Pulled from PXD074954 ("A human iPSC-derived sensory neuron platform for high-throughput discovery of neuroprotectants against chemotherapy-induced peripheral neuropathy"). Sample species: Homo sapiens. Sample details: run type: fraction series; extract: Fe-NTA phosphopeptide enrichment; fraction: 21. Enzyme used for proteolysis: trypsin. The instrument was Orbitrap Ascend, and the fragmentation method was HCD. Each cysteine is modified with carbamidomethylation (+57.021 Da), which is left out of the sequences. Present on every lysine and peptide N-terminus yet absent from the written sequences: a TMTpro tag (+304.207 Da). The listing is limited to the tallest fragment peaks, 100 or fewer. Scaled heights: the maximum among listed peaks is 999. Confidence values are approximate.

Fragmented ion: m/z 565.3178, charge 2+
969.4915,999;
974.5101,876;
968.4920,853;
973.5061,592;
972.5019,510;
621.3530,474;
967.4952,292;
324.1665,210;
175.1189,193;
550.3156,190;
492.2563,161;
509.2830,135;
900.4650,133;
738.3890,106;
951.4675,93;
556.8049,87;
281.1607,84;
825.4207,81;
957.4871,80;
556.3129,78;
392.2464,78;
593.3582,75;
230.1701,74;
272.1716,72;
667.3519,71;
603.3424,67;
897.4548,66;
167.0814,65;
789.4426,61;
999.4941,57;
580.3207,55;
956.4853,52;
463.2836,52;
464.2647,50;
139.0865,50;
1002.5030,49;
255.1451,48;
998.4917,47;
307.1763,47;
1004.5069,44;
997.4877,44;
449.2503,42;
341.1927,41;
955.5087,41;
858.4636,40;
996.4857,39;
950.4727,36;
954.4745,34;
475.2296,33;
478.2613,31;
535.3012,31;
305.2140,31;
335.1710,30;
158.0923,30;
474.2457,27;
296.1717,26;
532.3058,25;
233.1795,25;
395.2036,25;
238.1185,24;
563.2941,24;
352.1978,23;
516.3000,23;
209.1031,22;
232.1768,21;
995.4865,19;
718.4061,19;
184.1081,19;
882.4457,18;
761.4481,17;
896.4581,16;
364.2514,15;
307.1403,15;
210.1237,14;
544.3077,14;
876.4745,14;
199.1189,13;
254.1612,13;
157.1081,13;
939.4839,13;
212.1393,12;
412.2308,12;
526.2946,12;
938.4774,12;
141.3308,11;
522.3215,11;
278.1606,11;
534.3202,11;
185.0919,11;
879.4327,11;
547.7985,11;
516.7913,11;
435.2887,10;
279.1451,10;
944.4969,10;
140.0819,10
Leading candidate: SASAPAS[-18.0106]PR
ID confidence: 85%
Other contenders: something unlisted (15%)
PTMs: dehydration on S7; Theoretical neutral mass: 1128.6212 Da; Intensity explained: 31%; Bonds covered: 8 of 8; Protein's organism: Homo sapiens
Matched peaks:
m/z 157.1081: y(1)-18
m/z 158.0923: y(1)-17
m/z 175.1189: y(1)
m/z 238.1185: internal PAS[-18.0106]
m/z 254.1612: y(2)-18
m/z 255.1451: y(5)(2+)
m/z 272.1716: y(2)
m/z 305.2140: intact tag
m/z 324.1665: y(3)-17
m/z 335.1710: internal PAS[-18.0106]P
m/z 341.1927: y(3)
m/z 364.2514: a(1)
m/z 392.2464: b(1)
m/z 395.2036: y(4)-17
m/z 412.2308: y(4)
m/z 435.2887: a(2)
m/z 463.2836: b(2)
m/z 492.2563: y(5)-17
m/z 509.2830: y(5)
m/z 522.3215: a(3)
m/z 532.3058: b(3)-18
m/z 550.3156: b(3)
m/z 556.3129: p-18(2+)
m/z 556.8049: p-17(2+)
m/z 563.2941: y(6)-17
m/z 580.3207: y(6)
m/z 593.3582: a(4)
m/z 603.3424: b(4)-18
m/z 621.3530: b(4)
m/z 667.3519: y(7)
m/z 718.4061: b(5)
m/z 738.3890: y(8)
m/z 761.4481: a(6)
m/z 789.4426: b(6)
m/z 858.4636: b(7)
m/z 955.5087: b(8)